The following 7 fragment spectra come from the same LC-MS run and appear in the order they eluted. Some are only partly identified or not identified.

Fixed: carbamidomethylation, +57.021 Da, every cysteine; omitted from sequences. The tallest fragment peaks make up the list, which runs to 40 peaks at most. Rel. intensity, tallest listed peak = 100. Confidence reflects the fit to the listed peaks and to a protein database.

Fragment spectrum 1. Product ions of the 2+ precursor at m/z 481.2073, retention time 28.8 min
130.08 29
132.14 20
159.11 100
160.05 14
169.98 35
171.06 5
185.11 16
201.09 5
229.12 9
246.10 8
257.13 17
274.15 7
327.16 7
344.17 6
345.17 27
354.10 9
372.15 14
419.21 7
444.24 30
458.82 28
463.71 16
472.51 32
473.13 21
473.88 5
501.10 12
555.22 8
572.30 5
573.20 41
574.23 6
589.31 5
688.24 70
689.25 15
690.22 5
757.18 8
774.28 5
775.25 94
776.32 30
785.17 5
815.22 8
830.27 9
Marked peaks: 185.11 (y1), 246.10 (a2), 274.15 (b2), 327.16 (y2-H2O), 345.17 (y2), 444.24 (y3), 472.51 (prec-H2O 2+), 473.13 (prec-NH3 2+), 555.22 (y4-H2O), 573.20 (y4), 574.23 (y4 13C), 589.31 (a5), 688.24 (y5), 689.25 (y5 13C), 775.25 (y6), 776.32 (y6 13C)
Call: WSDEVCR[Label:13C(6)15N(4)] (firm)
Mass error: +0.2 ppm

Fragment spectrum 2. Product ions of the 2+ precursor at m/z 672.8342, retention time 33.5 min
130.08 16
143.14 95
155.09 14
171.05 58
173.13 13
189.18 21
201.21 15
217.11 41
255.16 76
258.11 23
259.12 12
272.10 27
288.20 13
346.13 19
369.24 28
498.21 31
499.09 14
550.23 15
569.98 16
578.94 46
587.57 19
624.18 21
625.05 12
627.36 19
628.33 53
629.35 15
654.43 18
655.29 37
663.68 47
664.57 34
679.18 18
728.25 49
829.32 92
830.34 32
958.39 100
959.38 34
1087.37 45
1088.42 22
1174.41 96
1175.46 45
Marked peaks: 143.14 (a2), 155.09 (y1), 171.05 (b2), 258.11 (b3), 369.24 (y3), 498.21 (y4), 499.09 (y4 13C), 587.57 (y10 2+), 627.36 (y5), 663.68 (prec-H2O 2+), 728.25 (y6), 829.32 (y7), 830.34 (y7 13C), 958.39 (y8), 959.38 (y8 13C), 1087.37 (y9), 1088.42 (y9 13C), 1174.41 (y10), 1175.46 (y10 13C)
Call: GLSEETTEETLK[Label:13C(6)15N(2)] (firm)
Mass error: -0.7 ppm

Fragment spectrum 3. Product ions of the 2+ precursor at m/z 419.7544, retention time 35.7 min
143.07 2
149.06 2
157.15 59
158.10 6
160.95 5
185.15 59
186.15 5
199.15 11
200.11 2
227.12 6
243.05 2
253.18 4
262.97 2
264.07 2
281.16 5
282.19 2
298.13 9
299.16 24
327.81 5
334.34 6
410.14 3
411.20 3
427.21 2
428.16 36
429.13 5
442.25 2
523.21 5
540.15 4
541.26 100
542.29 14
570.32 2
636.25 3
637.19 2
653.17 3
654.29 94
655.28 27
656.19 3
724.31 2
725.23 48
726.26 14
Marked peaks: 157.15 (a2), 185.15 (y1 or b2), 298.13 (b3), 299.16 (y2), 410.14 (y3-H2O), 428.16 (y3), 429.13 (y3 13C), 540.15 (b5), 541.26 (y4), 542.29 (y4 13C), 654.29 (y5), 655.28 (y5 13C), 725.23 (y6), 726.26 (y6 13C)
Call: LAILENR[Label:13C(6)15N(4)] (firm)
Mass error: -0.6 ppm; Source protein: Matrilin-1 (MATN1, A0A4X1SK61); Position in protein: 488-494

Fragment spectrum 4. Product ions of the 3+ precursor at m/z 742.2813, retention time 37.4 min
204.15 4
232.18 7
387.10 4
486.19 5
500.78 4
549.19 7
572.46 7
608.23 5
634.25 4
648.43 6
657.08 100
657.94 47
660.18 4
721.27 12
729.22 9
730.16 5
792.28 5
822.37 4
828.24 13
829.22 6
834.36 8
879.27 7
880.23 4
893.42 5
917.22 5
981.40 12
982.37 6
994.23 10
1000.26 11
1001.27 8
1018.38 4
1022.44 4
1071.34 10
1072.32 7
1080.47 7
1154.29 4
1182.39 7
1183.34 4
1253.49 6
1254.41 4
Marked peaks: 500.78 (b9 2+), 549.19 (y5), 660.18 (y6-NH3), 729.22 (b6), 730.16 (b6 13C), 792.28 (y7), 822.37 (y15 2+), 828.24 (b7), 829.22 (b7 13C), 879.27 (y8), 880.23 (y8 13C), 994.23 (y9), 1000.26 (b9), 1001.27 (b9 13C), 1071.34 (b10), 1072.32 (b10 13C), 1154.29 (y10)
Call: DVDHDFVGDACDSDQDKDGD (firm)
Mass error: +3.9 ppm; Source protein: Cartilage oligomeric matrix protein (COMP, A0A8D2BJ94); Position in protein: 419-438

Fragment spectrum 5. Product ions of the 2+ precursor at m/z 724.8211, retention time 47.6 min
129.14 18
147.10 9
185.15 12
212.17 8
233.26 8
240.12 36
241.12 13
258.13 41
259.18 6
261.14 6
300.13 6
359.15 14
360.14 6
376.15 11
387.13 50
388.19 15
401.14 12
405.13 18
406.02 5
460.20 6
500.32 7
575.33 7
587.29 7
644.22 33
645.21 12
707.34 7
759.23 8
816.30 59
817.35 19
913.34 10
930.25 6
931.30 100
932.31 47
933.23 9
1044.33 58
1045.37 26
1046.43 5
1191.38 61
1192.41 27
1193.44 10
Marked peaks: 185.15 (y1), 240.12 (b2-H2O), 258.13 (b2), 300.13 (y2), 387.13 (b3-H2O), 401.14 (y3), 405.13 (b3), 406.02 (b3 13C), 500.32 (b4-H2O), 587.29 (y4), 644.22 (y5), 645.21 (y5 13C), 759.23 (y6), 816.30 (y7), 817.35 (y7 13C), 913.34 (y8-H2O), 931.30 (y8), 932.31 (y8 13C), 1044.33 (y9), 1045.37 (y9 13C), 1191.38 (y10), 1192.41 (y10 13C)
Call: EQFLDGDGWTDR[Label:13C(6)15N(4)] (firm)
Mass error: +2.3 ppm; Source protein: Calreticulin (CALR, P28491); Position in protein: 25-36

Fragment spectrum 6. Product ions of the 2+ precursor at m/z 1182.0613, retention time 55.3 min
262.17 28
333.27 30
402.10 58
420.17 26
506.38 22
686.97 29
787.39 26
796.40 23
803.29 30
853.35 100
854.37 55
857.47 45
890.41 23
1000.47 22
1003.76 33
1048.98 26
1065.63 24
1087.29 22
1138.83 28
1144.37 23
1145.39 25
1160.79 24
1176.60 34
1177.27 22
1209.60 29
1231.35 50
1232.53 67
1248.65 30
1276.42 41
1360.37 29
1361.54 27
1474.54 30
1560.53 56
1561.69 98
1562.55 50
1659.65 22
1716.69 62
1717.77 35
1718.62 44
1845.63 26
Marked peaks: 262.17 (b2), 333.27 (b3), 402.10 (b4-H2O), 420.17 (b4), 506.38 (y4), 686.97 (b7-NH3), 803.29 (b8), 853.35 (y7), 854.37 (y7 13C), 890.41 (b9), 1000.47 (y8), 1087.29 (y9), 1144.37 (y10), 1231.35 (y11), 1276.42 (b13), 1360.37 (y12), 1361.54 (y12 13C), 1560.53 (y14), 1659.65 (y15), 1716.69 (y16), 1717.77 (y16 13C)
Call: NFASVQGVSLESGSFPSYSAYR[Label:13C(6)15N(4)] (firm)
Mass error: -1.0 ppm; Source protein: Collagen alpha-1(XII) chain (COL12A1, A0A8D1ZH14); Position in protein: 2535-2556

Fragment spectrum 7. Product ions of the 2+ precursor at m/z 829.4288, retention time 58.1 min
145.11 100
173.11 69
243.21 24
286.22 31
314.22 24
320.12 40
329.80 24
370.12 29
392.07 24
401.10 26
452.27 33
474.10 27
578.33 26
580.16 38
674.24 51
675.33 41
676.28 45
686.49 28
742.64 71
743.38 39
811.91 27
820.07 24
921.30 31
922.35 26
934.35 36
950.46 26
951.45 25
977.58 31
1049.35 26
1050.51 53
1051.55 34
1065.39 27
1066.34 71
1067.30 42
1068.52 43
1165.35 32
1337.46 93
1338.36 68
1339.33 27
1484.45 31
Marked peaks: 243.21 (b2), 286.22 (a3), 314.22 (b3), 452.27 (y4), 580.16 (y5), 820.07 (prec-H2O 2+), 921.30 (y8), 1050.51 (y9), 1051.55 (y9 13C)
Call: LEAMYEIIDQGPIR[Label:13C(6)15N(4)] (fair)

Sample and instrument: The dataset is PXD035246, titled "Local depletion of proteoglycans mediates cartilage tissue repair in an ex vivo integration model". The sample was sourced from Sus scrofa domesticus. Porcine articular cartilage explants were injured (cut) or left uninjured and cultured to study how damaged cartilage surfaces integrate. Newly synthesized proteins were labelled by pulsed SILAC (heavy arginine and lysine for 7 days after a light pre-culture) and the integration tissue was analysed by proteomics. Recorded for this sample: material: articular cartilage explant; medium: SILAC DMEM with 10% dialyzed FBS, heavy arginine and lysine. Protein digestion was performed with trypsin. Acquired on Orbitrap Fusion Lumos with HCD. MS2 resolution: low (0.5 m/z tolerance).